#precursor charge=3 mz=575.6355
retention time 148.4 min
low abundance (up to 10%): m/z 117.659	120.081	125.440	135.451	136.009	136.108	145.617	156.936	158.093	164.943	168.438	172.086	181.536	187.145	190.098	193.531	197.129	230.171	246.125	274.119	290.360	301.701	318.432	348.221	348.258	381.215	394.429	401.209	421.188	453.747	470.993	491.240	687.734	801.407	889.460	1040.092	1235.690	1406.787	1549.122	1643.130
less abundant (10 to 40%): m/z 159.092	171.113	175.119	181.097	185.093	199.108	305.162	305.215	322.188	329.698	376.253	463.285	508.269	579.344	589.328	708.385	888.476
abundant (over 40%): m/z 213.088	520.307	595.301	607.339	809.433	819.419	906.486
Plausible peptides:
#1 (+304.21)-ASGSPDPTISWFR: 0.99
Modified residues: a TMTpro tag on the N-terminus | Molecular formula: C72[13C]7H118N18[15N]2O23 | Monoisotopic mass: 1723.8854 Da | Precursor error: -0.4 ppm | Intensity explained: 83% | Bonds covered: 11 of 12 | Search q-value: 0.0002 | Protein match: Neural cell adhesion molecule 2 (Ncam2, O35136) | Residues whose order the peaks leave open: P5-D6
Annotation: immonium F 120.08 | y1-NH3 158.09 | immonium W 159.09 | int. PT-CO 171.11 | y1 175.12 | int. PT-H2O 181.10 | int. SP 185.09 | int. PT 199.11 | int. PD 213.09 | y3-NH3 2+ 246.13 | int. SW 274.12 | y2-NH3 305.16 | tag ion 305.22 | y2 322.19 | a1 348.26 | b1 376.25 | int. SWF 421.19 | y7 2+ 453.75 | b2 463.29 | y3-NH3 491.24 | y3 508.27 | b3 520.31 | a4 579.34 | b4-H2O 589.33 | y4 595.30 | b4 607.34 | y5 708.39 | b6-H2O 801.41 | y6 809.43 | b6 819.42 | y7-H2O 888.48 | y7-NH3 889.46 | y7 906.49

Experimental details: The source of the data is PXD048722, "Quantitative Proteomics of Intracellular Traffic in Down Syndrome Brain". The sample under study is from Mus musculus. The study asks whether chronic fluoxetine treatment in young adulthood changes the synaptic proteome of the cerebral cortex in the Ts65Dn Down syndrome mouse model compared with euploid littermates. Male trisomic and euploid mice received fluoxetine or water from 28 to 88 days of age (4 per group), and synaptic fractions were compared by multiplexed quantitative proteomics. Cortex synaptic (Triton-insoluble) fraction; urea/thiourea extraction, barocycler trypsin digestion, TMTpro 16plex labelling, high-pH reversed-phase fractionation with concatenation; nanoLC C18 on Orbitrap Eclipse with FAIMS (CV -45/-60/-75), HCD MS2. Recorded for this sample: strain: Ts65Dn x B6C3F1 offspring; material: cerebral cortex synaptic fraction; extract: Triton-insoluble synaptic fraction. The proteins had been digested by trypsin.